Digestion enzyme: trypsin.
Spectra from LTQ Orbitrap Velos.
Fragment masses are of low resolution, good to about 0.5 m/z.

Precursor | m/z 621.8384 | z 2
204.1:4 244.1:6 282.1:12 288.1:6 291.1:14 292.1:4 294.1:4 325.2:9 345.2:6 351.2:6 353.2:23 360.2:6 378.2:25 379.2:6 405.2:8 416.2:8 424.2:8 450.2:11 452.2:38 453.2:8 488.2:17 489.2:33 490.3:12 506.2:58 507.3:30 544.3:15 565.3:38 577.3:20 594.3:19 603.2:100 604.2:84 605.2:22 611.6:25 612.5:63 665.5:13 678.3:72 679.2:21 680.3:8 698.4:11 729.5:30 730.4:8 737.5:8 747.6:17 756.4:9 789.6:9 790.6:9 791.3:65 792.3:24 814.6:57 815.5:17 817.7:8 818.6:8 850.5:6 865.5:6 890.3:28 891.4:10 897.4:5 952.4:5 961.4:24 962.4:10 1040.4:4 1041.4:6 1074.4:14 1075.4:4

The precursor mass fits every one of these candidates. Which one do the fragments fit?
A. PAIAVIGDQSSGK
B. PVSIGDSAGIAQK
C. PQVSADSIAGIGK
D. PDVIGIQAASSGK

PAIAVIGDQSSGK, listed as A. The b and y ions that match come to 16 for A, 3 for B, 3 for C and 7 for D.

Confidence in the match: 0.99
Fragment ions: 204.1 is y2, 282.1 is b3, 291.1 is y3, 325.2 is a4, 353.2 is b4, 360.2 is y4-H2O, 378.2 is y4, 379.2 is y4 13C, 424.2 is a5, 452.2 is b5, 453.2 is b5 13C, 488.2 is y5-H2O, 489.2 is y5-NH3, 490.3 is y5-NH3 13C, 506.2 is y5, 565.3 is b6, 594.3 is a7, 612.5 is p-H2O²⁺, 678.3 is y7, 679.2 is y7 13C, 737.5 is b8, 791.3 is y8, 792.3 is y8 13C, 865.5 is b9, 890.3 is y9, 891.4 is y9 13C, 952.4 is b10, 961.4 is y10, 962.4 is y10 13C, 1074.4 is y11, 1075.4 is y11 13C